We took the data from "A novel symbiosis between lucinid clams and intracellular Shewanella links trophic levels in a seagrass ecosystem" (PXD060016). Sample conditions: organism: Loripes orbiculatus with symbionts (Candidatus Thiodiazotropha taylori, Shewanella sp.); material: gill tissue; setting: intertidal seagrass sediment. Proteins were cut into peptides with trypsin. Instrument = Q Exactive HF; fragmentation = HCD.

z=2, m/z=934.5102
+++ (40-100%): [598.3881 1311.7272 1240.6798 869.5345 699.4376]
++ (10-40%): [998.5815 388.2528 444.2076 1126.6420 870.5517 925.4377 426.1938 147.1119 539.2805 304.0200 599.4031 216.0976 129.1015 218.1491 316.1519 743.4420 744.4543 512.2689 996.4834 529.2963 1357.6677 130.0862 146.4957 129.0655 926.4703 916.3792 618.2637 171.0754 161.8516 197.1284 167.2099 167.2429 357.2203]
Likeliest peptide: GASLDIANQEGLTPLGLAK
Estimated probability: 99%
Formula: C81H138N22O28 | Monoisotopic mass: 1867.0051 Da | Mass error: +0.4 ppm | Bond coverage: 13 of 18 | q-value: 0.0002 | Neutral mass: 1867.006 Da | Order not fixed by the main ion series: G1-A2, L4-D5, G11-L12, P14-L15, G16-L17
Peak labels:
147.11: y_1
218.15: y_2
388.25: y_4
598.39: y_6
699.44: y_7
869.53: y_9
998.58: y_10
1126.64: y_11
1240.68: y_12
1311.73: y_13
129.07: b_2
216.10: b_3
444.21: b_5
129.10: y_1-H2O
130.09: y_1-NH3
426.19: b_5-H2O
539.28: b_6-H2O